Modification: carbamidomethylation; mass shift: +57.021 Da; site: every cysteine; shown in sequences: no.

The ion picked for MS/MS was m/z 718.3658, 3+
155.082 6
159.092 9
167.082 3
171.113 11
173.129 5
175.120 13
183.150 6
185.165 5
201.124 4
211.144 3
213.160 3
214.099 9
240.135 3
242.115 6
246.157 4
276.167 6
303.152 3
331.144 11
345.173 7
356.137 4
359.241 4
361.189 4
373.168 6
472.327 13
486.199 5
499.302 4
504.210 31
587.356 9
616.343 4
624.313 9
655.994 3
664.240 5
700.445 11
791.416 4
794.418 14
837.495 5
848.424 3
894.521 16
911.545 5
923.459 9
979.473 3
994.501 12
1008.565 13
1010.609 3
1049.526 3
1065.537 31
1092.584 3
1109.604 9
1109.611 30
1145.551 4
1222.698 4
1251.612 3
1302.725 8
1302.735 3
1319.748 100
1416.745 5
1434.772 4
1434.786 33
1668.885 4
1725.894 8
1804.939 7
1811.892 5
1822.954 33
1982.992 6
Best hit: AVCPGSFDPITNGHLDIIAR (very strong, 99%)
Mods: only the fixed ones
Matched intensity: 59%
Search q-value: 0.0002
Protein match: Phosphopantetheine adenylyltransferase (coaD, A0ABY3YY67)
Position in protein: 14-33
Species: Streptomyces rimosus
Peak identities: 155.082 internal PG, 171.113 b2, 175.120 y1, 183.150 internal PI-CO, 211.144 internal PI, 242.115 internal PGS, 246.157 y2, 303.152 a3, 331.144 b3, 359.241 y3, 472.327 y4, 504.210 internal PGSFD, 587.356 y5, 700.445 y6, 791.416 y14 2+, 837.495 y7, 894.521 y8, 1008.565 y9, 1092.584 y10-NH3, 1109.604 y10, 1145.551 b11, 1222.698 y11, 1302.725 y12-NH3, 1319.748 y12, 1416.745 y13-H2O, 1434.772 y13, 1668.885 y15, 1725.894 y16, 1804.939 y17-H2O, 1822.954 y17, 1982.992 y18

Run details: The sample is from Streptomyces rimosus subsp. rimosus. The sample: material: cells. The digesting enzyme was trypsin. The measurements were made on Q Exactive HF. These are deconvoluted peaks, so an ion of higher charge, the precursor included, can appear at its 1+ m/z.